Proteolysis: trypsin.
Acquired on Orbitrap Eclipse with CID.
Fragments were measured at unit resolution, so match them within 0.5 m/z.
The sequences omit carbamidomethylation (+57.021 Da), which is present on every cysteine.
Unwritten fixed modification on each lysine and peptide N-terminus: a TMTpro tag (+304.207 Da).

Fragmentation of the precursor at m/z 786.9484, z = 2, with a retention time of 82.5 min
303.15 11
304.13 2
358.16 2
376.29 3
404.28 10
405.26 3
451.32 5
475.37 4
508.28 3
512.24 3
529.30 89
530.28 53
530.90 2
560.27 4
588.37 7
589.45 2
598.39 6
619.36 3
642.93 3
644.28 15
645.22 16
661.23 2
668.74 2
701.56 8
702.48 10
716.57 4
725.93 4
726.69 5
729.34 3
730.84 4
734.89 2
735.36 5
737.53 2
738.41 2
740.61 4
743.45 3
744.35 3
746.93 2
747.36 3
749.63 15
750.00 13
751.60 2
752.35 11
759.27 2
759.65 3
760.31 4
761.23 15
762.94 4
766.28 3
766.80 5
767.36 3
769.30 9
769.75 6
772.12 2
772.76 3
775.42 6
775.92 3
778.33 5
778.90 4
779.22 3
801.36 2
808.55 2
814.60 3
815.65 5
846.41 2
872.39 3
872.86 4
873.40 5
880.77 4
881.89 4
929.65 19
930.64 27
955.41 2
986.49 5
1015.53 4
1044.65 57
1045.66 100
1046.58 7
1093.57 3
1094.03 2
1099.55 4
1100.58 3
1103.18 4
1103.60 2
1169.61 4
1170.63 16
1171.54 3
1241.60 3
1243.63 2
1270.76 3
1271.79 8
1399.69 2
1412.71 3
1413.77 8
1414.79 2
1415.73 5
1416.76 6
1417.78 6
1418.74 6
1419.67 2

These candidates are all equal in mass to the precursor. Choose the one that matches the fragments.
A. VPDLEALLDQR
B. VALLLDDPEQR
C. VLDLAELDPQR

Candidate B: VALLLDDPEQR.

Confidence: firm
Annotation: {"303.15": "y2+", "376.29": "a1+", "404.28": "b1+", "405.26": "b1+ M+1", "475.37": "b2+", "512.24": "y4-NH3+", "529.30": "y4+", "588.37": "b3+", "589.45": "b3+ M+1", "644.28": "y5+", "701.56": "b4+", "759.27": "y6+", "814.60": "b5+", "872.39": "y7+", "929.65": "b6+", "1044.65": "b7+", "1169.61": "y10+", "1270.76": "b9+"}